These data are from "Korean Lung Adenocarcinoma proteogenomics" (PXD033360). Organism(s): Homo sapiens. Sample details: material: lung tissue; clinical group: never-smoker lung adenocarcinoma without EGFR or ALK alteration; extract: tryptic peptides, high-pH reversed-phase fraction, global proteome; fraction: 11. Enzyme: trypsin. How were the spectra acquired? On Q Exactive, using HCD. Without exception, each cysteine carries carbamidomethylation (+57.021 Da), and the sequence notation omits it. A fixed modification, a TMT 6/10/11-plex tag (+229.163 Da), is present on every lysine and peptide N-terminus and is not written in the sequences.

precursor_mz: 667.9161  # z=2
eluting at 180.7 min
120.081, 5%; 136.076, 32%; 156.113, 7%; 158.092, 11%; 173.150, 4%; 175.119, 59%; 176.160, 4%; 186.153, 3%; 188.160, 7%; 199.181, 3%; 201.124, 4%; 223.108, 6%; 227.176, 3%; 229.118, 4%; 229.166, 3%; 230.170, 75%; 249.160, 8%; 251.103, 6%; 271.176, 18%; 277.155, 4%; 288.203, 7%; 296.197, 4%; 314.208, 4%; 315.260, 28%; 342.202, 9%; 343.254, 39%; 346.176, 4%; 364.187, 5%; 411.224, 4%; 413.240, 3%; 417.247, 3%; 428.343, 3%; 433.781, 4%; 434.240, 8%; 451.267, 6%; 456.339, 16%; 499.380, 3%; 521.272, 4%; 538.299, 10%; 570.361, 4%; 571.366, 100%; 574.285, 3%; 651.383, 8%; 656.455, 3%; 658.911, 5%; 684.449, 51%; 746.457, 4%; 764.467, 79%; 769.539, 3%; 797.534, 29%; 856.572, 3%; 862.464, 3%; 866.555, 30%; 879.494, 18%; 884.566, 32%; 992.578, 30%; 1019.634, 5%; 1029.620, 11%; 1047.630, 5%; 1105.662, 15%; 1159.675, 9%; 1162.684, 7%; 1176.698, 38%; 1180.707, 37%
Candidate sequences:
* LLDILSYLR	99%
Formula: C60[13C]4H108N13[15N]O16
Precursor error: +0.3 ppm
Backbone bonds with an ion: 8 of 8
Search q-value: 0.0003
Species: Homo sapiens
Fragment matches:
| m/z | ion |
|---|---|
| 571.366 | b3 |
| 764.467 | y6 |
| 230.170 | tag ion |
| 175.119 | y1 |
| 684.449 | b4 |
| 343.254 | b1 |
| 136.076 | Y immonium |
| 884.566 | b6 |
| 866.555 | b6-H2O |
| 992.578 | y8 |
| 797.534 | b5 |
| 315.260 | a1 |
| 271.176 | y2-NH3 |
| 879.494 | y7 |
| 456.339 | b2 |
| 158.092 | y1-NH3 |
| 1029.620 | b7-H2O |
| 538.299 | y4 |
| 342.202 | internal-LDI |
| 434.240 | y3-NH3 |
| 651.383 | y5 |
| 249.160 | internal-YL-CO |
| 288.203 | y2 |
| 451.267 | y3 |
| 251.103 | internal-SY |
| 223.108 | internal-SY-CO |
| 658.911 | parent-H2O²⁺ |
| 1019.634 | a7 |
| 1047.630 | b7 |
| 364.187 | internal-LSY |
| 229.118 | internal-LD |
| 201.124 | internal-LS |
| 521.272 | y4-NH3 |
| 746.457 | y6-H2O |
| 346.176 | internal-LSY-H2O |
| 314.208 | internal-ILS |
| 296.197 | internal-ILS-H2O |
| 277.155 | internal-YL |
| 856.572 | a6 |
| 656.455 | a4 |
| 227.176 | internal-IL |
| 862.464 | y7-NH3 |
| 428.343 | a2 |
| 199.181 | internal-IL-CO |
| 769.539 | a5 |